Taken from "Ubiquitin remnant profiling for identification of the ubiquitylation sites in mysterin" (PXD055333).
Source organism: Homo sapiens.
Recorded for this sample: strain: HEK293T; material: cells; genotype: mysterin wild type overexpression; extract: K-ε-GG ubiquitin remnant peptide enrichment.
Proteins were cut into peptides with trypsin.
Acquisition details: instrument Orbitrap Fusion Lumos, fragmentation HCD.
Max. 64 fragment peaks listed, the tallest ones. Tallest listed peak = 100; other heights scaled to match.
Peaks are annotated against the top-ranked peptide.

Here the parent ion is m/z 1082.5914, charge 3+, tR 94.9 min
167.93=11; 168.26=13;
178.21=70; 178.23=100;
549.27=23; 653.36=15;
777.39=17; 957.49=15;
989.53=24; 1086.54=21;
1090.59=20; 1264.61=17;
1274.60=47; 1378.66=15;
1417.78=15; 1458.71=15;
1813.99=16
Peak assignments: y5 549.27, y7 777.39, y9 989.53, y10 1090.59, b26-17(2+) 1417.78, y17 1813.99
Best hit: GVSPEPIHLK(+114.04)IFSPNVVNLTLVDLPGM(+15.99)TK (60%)
Observed mass: 3244.752 Da